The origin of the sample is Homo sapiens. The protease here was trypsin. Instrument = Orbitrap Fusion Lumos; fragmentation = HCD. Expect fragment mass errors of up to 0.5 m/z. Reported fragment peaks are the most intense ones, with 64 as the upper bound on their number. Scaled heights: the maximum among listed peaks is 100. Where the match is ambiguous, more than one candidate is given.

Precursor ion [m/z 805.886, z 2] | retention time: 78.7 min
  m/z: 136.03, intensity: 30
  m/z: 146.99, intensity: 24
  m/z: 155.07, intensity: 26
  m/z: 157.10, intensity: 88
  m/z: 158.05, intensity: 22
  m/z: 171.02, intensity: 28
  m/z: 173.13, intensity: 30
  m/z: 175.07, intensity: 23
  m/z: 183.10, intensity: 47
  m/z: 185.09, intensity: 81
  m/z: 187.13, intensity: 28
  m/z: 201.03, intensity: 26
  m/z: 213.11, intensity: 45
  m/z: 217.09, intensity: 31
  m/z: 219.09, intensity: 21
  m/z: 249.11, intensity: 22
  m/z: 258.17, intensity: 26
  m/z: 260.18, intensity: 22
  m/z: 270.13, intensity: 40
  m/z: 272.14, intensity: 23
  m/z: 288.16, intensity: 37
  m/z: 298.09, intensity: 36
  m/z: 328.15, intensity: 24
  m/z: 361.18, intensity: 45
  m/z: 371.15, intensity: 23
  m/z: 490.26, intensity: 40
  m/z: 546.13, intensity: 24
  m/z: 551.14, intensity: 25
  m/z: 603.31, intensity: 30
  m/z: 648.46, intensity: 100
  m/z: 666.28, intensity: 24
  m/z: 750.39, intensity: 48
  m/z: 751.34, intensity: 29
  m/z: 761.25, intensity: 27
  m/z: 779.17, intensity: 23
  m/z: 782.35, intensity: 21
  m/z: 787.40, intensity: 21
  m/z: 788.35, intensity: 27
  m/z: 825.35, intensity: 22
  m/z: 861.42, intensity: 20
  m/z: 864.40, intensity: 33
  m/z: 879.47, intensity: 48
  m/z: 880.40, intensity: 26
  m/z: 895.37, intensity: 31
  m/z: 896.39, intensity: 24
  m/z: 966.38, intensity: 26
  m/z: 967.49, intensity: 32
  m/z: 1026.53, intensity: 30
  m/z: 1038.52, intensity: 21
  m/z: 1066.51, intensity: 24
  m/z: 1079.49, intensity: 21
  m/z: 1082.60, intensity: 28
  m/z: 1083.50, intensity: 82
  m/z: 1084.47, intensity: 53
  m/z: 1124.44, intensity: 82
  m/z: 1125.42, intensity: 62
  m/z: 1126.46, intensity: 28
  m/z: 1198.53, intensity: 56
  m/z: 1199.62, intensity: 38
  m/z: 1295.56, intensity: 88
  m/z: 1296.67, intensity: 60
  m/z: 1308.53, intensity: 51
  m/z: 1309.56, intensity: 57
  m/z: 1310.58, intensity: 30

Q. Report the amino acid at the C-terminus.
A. The residue is lysine (K).

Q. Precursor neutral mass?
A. 1609.757 Da; that is (m/z − 1.00728) times 2.

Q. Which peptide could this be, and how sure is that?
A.
#1 EADPDGFEFLETLK	confident

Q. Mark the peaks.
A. 146.99: y1; 173.13: a2; 183.10: b2-H2O; 201.03: b2; 260.18: y2; 288.16: a3; 298.09: b3-H2O; 361.18: y3; 490.26: y4; 603.31: y5; 648.46: y11^2+; 750.39: y6; 751.34: y6 iso1; 861.42: y7-H2O or b8; 879.47: y7; 880.40: y7 iso1; 1026.53: y8; 1066.51: y9-NH3; 1083.50: y9; 1084.47: y9 iso1; 1198.53: y10; 1199.62: y10 iso1; 1295.56: y11; 1296.67: y11 iso1

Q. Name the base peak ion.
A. At m/z 648.46: y11^2+, corresponding to the last 11 residues (PDGFEFLETLK), charge 2+.

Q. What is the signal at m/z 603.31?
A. The ion y5 accounts for m/z 603.31: the last 5 residues (LETLK), charge 1+.

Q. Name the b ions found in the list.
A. b2.

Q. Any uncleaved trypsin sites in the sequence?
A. Missed cleavages: none.